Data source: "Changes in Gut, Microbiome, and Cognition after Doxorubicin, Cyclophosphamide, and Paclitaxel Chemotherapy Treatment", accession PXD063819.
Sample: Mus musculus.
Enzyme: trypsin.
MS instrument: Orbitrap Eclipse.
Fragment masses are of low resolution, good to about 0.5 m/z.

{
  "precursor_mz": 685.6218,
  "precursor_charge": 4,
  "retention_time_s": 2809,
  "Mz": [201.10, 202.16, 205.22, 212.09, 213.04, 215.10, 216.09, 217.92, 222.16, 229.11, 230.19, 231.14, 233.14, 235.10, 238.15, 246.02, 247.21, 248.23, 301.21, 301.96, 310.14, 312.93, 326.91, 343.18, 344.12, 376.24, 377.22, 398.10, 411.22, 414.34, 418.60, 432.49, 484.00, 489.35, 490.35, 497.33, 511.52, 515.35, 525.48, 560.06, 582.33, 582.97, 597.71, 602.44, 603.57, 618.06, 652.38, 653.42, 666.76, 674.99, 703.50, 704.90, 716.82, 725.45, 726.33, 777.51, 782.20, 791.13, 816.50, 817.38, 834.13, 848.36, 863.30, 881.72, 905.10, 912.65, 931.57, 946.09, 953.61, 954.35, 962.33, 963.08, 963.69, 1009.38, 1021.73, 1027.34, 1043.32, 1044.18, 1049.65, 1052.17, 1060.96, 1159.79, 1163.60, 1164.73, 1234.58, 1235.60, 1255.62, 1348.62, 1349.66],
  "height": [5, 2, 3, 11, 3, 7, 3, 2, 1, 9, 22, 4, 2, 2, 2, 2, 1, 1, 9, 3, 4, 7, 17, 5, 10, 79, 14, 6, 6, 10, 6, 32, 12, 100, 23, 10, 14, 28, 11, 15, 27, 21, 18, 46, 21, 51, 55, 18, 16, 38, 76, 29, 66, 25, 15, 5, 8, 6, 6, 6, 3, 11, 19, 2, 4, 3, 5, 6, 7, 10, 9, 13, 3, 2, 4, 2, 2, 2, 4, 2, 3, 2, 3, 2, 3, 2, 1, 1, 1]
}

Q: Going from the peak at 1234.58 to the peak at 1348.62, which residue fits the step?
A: Difference 114.04, in line with asparagine (N) (residue mass 114.04).

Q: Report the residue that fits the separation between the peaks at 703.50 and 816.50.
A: The gap equals 113.00 and corresponds to leucine or isoleucine (L/I), which has a residue mass of 113.08.

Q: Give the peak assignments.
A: b1 301.21, b4²⁺ 326.91, y1 376.24, y1 13C 377.22, b2 414.34, b6²⁺ 432.49, y2 489.35, y2 13C 490.35, b3-H2O 497.33, b3 515.35, b7²⁺ 525.48, b8²⁺ 582.33, y3 602.44, y3 13C 603.57, b9²⁺ 618.06, b4 652.38, b4 13C 653.42, b10²⁺ 674.99, y4 703.50, b11-H2O²⁺ or b11-NH3²⁺ 716.82, b11²⁺ 725.45, b12²⁺ 791.13, y5 816.50, b13²⁺ 848.36, b14²⁺ 905.10, y6 931.57, b15-H2O²⁺ 953.61, b15²⁺ 962.33, b7 1049.65, b9 1234.58, b9 13C 1235.60, b10 1348.62

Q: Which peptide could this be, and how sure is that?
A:
  (+229.16)-AITHPNWNANTMNNDLTLLK(+229.16) | 0.99

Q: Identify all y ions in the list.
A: y1, y2, y3, y4, y5 and y6.